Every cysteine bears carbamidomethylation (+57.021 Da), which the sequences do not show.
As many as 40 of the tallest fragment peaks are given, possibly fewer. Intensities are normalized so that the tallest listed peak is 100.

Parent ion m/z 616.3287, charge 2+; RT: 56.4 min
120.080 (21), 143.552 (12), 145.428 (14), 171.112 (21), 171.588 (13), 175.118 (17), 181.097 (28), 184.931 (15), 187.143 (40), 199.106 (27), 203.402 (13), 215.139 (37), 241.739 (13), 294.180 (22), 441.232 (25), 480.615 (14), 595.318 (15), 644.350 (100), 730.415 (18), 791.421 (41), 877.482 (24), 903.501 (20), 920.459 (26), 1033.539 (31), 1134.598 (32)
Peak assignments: y6+ (644.350), y7+ (791.421), int(TL-CO) (187.143), int(TL) (215.139), y10+ (1134.598), y9+ (1033.539), b2-H2O+ (181.097), b2+ (199.106), y8+ (920.459), b4+ (441.232), b3-H2O+ (294.180), a2+ (171.112), Imm-F (120.080), y1+ (175.118)
Interpretation: PTLEFPAPFGR
Certainty: near certain
Formula: C59H86N14O15
Calculated monoisotopic mass: 1230.6397 Da
Matched intensity: 73%
Peptide ends: one end was not made by the enzyme
Stretches of unproven order: P6-G10

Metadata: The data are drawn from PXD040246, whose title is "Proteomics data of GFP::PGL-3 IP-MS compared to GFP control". The sample comes from Caenorhabditis elegans. Sample conditions: material: embryos; treatment: heat stress (26 °C); extract: GFP-Trap immunoprecipitation. Digestion was done with trypsin. Acquisition details: instrument Orbitrap Exploris 480, fragmentation HCD.